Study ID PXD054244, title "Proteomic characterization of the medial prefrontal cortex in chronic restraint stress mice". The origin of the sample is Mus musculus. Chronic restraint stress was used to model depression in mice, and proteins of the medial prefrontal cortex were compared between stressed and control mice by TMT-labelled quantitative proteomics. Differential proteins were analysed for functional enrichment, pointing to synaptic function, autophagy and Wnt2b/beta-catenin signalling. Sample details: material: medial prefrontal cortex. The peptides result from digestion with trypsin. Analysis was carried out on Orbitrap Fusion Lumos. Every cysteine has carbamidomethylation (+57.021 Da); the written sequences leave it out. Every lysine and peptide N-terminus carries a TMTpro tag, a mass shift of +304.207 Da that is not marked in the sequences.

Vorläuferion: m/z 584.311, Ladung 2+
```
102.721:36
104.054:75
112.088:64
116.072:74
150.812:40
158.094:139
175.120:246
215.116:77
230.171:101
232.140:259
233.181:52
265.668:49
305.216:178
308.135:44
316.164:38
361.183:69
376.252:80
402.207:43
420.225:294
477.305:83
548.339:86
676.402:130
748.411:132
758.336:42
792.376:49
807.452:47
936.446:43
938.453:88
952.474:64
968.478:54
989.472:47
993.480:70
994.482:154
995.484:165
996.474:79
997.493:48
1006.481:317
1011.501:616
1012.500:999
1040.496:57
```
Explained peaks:
175.120,y1 +R
232.140,y2 +G
361.183,y3 +E
792.376,y7
376.252,b1 +A
477.305,b2 +T
548.339,b3 +A
676.402,b4 +Q
807.452,b5 +M
993.480,b7 +EG
158.094,y1-NH3
215.116,y2-NH3
104.054,Imm-M
112.088,Imm-R-NH3
305.216,whole tag
Plausible peptides:
1. ATAQMEGR (prob. 0.99)
Mods: only the fixed ones; Chemical formula: C41[13C]7H83N13[15N]2O16S; Calculated monoisotopic mass: 1166.6038 Da; Cleavages seen: 7 of 7; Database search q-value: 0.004; Source protein: Microtubule-associated serine/threonine-protein kinase 3 (Mast3, Q3U214); Organism: Mus musculus; Observed mass: 1166.607 Da; Order not shown by the fragments: none